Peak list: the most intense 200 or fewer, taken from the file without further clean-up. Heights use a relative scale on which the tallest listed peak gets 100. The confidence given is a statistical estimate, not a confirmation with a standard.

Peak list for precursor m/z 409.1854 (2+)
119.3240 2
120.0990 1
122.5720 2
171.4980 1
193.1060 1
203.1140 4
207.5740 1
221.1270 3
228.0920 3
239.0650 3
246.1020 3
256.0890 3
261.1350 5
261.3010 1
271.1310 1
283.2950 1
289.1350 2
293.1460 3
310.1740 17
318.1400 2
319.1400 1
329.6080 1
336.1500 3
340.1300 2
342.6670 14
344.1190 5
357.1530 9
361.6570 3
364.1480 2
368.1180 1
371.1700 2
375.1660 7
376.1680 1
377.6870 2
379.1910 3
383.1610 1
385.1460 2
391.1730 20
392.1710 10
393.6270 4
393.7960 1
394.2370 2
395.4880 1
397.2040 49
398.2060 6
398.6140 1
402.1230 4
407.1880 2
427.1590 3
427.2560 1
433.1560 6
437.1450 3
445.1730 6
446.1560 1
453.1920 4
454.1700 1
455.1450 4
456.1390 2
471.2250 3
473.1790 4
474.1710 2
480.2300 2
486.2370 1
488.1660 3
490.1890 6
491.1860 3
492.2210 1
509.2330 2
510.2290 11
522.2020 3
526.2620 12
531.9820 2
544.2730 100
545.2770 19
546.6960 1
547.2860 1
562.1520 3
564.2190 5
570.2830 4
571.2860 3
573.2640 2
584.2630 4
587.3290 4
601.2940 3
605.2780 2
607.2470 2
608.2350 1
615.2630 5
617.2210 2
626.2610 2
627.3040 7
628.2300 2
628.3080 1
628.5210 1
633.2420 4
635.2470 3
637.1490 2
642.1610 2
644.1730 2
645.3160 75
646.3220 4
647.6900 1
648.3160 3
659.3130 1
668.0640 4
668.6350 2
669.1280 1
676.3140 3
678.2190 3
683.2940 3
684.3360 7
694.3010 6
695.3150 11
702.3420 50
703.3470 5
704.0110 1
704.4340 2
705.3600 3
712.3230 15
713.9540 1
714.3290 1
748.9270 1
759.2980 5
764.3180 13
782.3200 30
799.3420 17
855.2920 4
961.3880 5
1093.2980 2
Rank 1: DGTFSYK (0.99)
PTMs: none
Elemental formula: C37H52N8O13
Matched intensity: 50%
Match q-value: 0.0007
Taxon: Periconia digitata
Precursor neutral mass: 816.356 Da
Order not shown by the fragments: Y6-K7
Peaks accounted for:
ion	m/z
y2 +YK	310.1740
y3 +S	397.2040
y4 +F	544.2730
y5 +T	645.3160
y6 +G	702.3420
y2-NH3	293.1460
y3-H2O	379.1910
y4-H2O	526.2620
y5-H2O	627.3040
y6-H2O	684.3360
y6-H2O++	342.6670
b3-H2O	256.0890
b5-H2O	490.1890
y3 13C	398.2060
y4 13C	545.2770
y5-H2O 13C	628.3080
y5 13C	646.3220
y6 13C	703.3470

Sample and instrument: Source organism: Periconia digitata. The sample: strain: Y3 (CNCM I-4278); material: mycelium. Enzyme: trypsin. The measurements were made on timsTOF Pro.